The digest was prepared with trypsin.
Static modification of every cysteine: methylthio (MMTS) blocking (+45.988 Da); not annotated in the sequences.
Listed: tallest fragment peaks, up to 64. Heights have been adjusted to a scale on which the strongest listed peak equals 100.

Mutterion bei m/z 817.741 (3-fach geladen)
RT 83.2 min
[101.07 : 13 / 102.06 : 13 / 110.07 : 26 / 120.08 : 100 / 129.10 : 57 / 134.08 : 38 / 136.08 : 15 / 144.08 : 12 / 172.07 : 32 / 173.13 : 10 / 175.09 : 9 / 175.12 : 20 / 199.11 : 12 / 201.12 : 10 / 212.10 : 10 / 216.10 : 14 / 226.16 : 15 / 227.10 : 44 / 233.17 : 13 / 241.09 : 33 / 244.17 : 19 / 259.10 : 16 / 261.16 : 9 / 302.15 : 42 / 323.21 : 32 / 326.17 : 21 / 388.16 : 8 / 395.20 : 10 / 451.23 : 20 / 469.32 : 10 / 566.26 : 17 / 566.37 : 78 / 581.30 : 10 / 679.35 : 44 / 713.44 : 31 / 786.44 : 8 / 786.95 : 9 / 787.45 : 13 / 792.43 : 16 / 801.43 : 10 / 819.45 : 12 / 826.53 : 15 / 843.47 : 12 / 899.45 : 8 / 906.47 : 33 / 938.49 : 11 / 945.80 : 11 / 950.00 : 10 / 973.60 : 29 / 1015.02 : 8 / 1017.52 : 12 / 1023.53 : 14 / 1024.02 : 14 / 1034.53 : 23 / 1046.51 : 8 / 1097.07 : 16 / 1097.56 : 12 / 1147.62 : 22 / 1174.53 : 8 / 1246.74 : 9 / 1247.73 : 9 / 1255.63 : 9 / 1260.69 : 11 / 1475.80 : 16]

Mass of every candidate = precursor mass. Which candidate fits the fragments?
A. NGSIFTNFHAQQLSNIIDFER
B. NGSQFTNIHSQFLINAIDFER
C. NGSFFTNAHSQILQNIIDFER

C
Matched fragment ions of the b and y series: 9 for A, 7 for B and 15 for C.

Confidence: 0.99
Marked peaks: 175.12 is y1; 451.23 is y3; 566.26 is y4; 679.35 is y5; 792.43 is y6; 906.47 is y7; 1034.53 is y8; 1147.62 is y9; 1260.69 is y10; 1475.80 is y12; 950.00 is y16++; 1023.53 is y17++; 1097.07 is y18++; 172.07 is b2; 259.10 is b3; 1017.52 is y8-NH3; 1015.02 is y17-NH3++; 241.09 is b3-H2O; 388.16 is b4-H2O; 144.08 is a2; 216.10 is internal-TN; 101.07 is Imm-Q; 102.06 is Imm-E; 110.07 is Imm-H; 120.08 is Imm-F